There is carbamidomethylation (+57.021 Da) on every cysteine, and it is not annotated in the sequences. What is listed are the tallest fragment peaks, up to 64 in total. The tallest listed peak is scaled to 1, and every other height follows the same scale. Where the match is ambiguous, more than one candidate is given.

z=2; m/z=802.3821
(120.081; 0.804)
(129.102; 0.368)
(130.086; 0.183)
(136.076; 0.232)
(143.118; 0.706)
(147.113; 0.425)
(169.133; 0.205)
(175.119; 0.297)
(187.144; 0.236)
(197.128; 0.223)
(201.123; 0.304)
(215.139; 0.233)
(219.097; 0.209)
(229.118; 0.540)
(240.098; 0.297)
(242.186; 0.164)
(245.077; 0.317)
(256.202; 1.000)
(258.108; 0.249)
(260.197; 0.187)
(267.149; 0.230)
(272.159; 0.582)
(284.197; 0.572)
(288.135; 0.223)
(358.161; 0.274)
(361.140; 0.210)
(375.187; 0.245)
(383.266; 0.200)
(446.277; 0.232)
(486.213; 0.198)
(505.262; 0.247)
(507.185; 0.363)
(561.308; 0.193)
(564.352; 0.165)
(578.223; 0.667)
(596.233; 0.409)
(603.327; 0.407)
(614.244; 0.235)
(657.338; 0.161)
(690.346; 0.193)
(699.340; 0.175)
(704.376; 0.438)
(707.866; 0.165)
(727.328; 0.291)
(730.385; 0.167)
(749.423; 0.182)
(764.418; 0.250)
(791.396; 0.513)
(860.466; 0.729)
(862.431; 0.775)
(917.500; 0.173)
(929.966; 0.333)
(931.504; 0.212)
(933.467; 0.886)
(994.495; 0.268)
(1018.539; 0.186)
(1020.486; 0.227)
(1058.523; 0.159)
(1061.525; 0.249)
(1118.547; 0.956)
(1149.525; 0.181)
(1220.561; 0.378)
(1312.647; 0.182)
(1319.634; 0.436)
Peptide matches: {"LDEQGQAATEDWIK": "99%"}
Modified residues: none; Precursor mass error: -1.8 ppm; Intensity explained: 30%; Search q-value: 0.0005; Specificity: one end was not made by the enzyme
Peak labels: 147.11 y1+ +K | 260.20 y2+ +I | 446.28 y3+ +W | 561.31 y4+ +D | 690.35 y5+ +E | 791.40 y6+ +T | 862.43 y7+ +A | 933.47 y8+ +A | 1061.53 y9+ +Q | 1118.55 y10+ +G | 229.12 b2+ +LD | 358.16 b3+ +E | 129.10 y1-H2O+ | 130.09 y1-NH3+ | 242.19 y2-H2O+ | 201.12 a2+

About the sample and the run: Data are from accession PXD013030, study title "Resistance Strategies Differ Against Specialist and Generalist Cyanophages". Sample conditions: organism: Synechococcus; treatment: cyanophage infection. Digestion enzyme: trypsin. MS instrument: Q Exactive | fragmentation: HCD.